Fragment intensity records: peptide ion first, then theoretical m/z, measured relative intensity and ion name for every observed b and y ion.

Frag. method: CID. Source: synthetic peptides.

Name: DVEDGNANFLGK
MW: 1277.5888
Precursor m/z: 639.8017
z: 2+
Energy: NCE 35
ProductMz | Height | ion
---: | ---: | ---:
204.134 | 241 | y2
215.103 | 205 | b2
317.218 | 217 | y3
344.145 | 169 | b3
382.208 | 12 | y7^2
410.719 | 12 | y8^2
459.172 | 169 | b4
464.287 | 277 | y4
468.233 | 12 | y9^2
516.194 | 96 | b5
532.754 | 976 | y10^2
578.330 | 374 | y5
582.288 | 96 | y11^2
630.237 | 1000 | b6
649.367 | 349 | y6
701.274 | 169 | b7
763.410 | 181 | y7
815.317 | 96 | b8
820.431 | 458 | y8
935.458 | 759 | y9
962.385 | 120 | b9
1064.501 | 663 | y10
1075.469 | 325 | b10
1132.491 | 72 | b11

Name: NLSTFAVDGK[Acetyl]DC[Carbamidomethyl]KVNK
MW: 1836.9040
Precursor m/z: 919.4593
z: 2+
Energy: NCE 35
ProductMz | Height | ion
---: | ---: | ---:
261.156 | 20 | y2
315.166 | 30 | b3
360.224 | 80 | y3
416.214 | 30 | b4
488.319 | 60 | y4
538.275 | 40 | b10^2
563.282 | 20 | b5
595.788 | 10 | b11^2
602.803 | 110 | y10^2
634.320 | 130 | b6
638.322 | 40 | y11^2
648.350 | 260 | y5
675.803 | 20 | b12^2
711.856 | 150 | y12^2
733.388 | 110 | b7
739.851 | 50 | b13^2
762.380 | 130 | y13^2
763.377 | 180 | y6
789.385 | 30 | b14^2
805.896 | 370 | y14^2
846.406 | 80 | b15^2
848.415 | 280 | b8
862.438 | 80 | y15^2
905.436 | 90 | b9
933.482 | 40 | y7
990.504 | 1000 | y8
1075.542 | 50 | b10
1105.531 | 630 | y9
1190.569 | 150 | b11
1204.599 | 290 | y10
1275.636 | 420 | y11
1350.599 | 30 | b12
1422.705 | 110 | y12
1478.694 | 40 | b13
1523.752 | 60 | y13
1577.763 | 220 | b14
1610.784 | 70 | y14
1691.806 | 40 | b15

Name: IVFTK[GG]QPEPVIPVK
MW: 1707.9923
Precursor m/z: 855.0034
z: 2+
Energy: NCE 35
ProductMz | Height | ion
---: | ---: | ---:
343.234 | 570 | y3
360.228 | 20 | b3
439.771 | 10 | y8^2
456.318 | 100 | y4
461.276 | 40 | b4
624.869 | 60 | y10^2
627.348 | 20 | b10^2
652.439 | 360 | y6
675.393 | 290 | y11^2
683.890 | 30 | b11^2
703.414 | 260 | b5
732.417 | 80 | b12^2
748.927 | 430 | y12^2
781.482 | 50 | y7
798.461 | 380 | y13^2
831.472 | 500 | b6
878.535 | 1000 | y8
928.525 | 20 | b7
1006.593 | 240 | y9
1057.568 | 200 | b8
1154.620 | 100 | b9
1248.731 | 90 | y10
1253.689 | 100 | b10
1349.779 | 80 | y11
1366.773 | 680 | b11
1496.847 | 30 | y12
1562.894 | 70 | b13

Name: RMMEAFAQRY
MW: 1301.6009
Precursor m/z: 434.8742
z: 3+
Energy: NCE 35
ProductMz | Height | ion
---: | ---: | ---:
182.081 | 160 | y1
233.624 | 40 | y3^2
269.143 | 330 | y4^2
274.620 | 30 | b4^2
288.149 | 20 | b2
310.138 | 120 | b5^2
338.182 | 80 | y2
342.677 | 490 | y5^2
378.195 | 140 | y6^2
383.672 | 350 | b6^2
419.189 | 1000 | b3
466.241 | 640 | y3
483.220 | 60 | b8^2
537.278 | 760 | y4
548.232 | 180 | b4
561.271 | 150 | b9^2
619.269 | 720 | b5
684.346 | 140 | y5
755.383 | 110 | y6
766.337 | 220 | b6
837.375 | 20 | b7

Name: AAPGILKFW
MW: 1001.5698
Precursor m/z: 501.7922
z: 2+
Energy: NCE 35
ProductMz | Height | ion
---: | ---: | ---:
205.097 | 10 | y1
352.166 | 20 | y2
410.240 | 30 | b5
430.755 | 1000 | y7^2
480.261 | 30 | y3
523.324 | 20 | b6
593.345 | 40 | y4
651.419 | 10 | b7
798.487 | 20 | b8
860.503 | 20 | y7

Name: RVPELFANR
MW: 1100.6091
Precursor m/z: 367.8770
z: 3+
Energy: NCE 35
ProductMz | Height | ion
---: | ---: | ---:
128.592 | 10 | b2^2
175.119 | 60 | y1
180.603 | 20 | y3^2
241.640 | 50 | b4^2
254.137 | 1000 | y4^2
256.177 | 40 | b2
289.162 | 180 | y2
298.182 | 240 | b5^2
310.679 | 230 | y5^2
353.230 | 130 | b3
360.199 | 680 | y3
371.716 | 20 | b6^2
375.201 | 10 | y6^2
407.235 | 190 | b7^2
423.727 | 20 | y7^2
464.256 | 30 | b8^2
473.261 | 20 | y8^2
482.272 | 560 | b4
507.267 | 620 | y4
595.356 | 640 | b5
620.352 | 30 | y5
742.425 | 20 | b6

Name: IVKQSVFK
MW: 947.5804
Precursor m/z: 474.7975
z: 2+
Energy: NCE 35
ProductMz | Height | ion
---: | ---: | ---:
147.113 | 40 | y1
213.160 | 160 | b2
294.181 | 100 | y2
341.255 | 20 | b3
368.721 | 660 | y6^2
393.250 | 20 | y3
401.745 | 20 | b7^2
418.255 | 420 | y7^2
469.313 | 40 | b4
480.282 | 50 | y4
556.345 | 20 | b5
608.340 | 320 | y5
655.414 | 70 | b6
736.435 | 1000 | y6
802.482 | 90 | b7
835.504 | 100 | y7

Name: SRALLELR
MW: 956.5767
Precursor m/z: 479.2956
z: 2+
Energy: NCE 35
ProductMz | Height | ion
---: | ---: | ---:
175.119 | 120 | y1
244.140 | 30 | b2
271.176 | 80 | b5^2
288.203 | 1000 | y2
315.178 | 10 | b3
417.246 | 60 | y3
428.262 | 40 | b4
435.780 | 30 | y7^2
530.330 | 60 | y4
541.346 | 100 | b5
643.414 | 90 | y5
670.388 | 960 | b6
714.451 | 170 | y6
783.472 | 110 | b7

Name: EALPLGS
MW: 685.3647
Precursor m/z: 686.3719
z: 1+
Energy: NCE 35
ProductMz | Height | ion
---: | ---: | ---:
276.155 | 20 | y3
314.171 | 20 | b3
373.208 | 1000 | y4
411.224 | 30 | b4
486.292 | 90 | y5
524.308 | 120 | b5
581.329 | 270 | b6

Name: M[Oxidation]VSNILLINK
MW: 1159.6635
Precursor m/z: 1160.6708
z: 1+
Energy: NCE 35
ProductMz | Height | ion
---: | ---: | ---:
334.143 | 20 | b3
374.240 | 130 | y3
448.186 | 80 | b4
487.324 | 420 | y4
561.270 | 300 | b5
600.408 | 480 | y5
674.354 | 330 | b6
713.492 | 140 | y6
787.438 | 880 | b7
827.535 | 130 | y7
900.522 | 1000 | b8
914.567 | 380 | y8
1013.635 | 30 | y9
1014.565 | 310 | b9

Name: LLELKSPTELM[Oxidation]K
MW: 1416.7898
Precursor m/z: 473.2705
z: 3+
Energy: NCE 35
ProductMz | Height | ion
---: | ---: | ---:
227.175 | 140 | b2
356.218 | 20 | b3
367.691 | 10 | y6^2
531.797 | 90 | y9^2
596.318 | 1000 | y10^2
597.397 | 150 | b5
652.860 | 130 | y11^2
734.375 | 10 | y6
821.407 | 10 | y7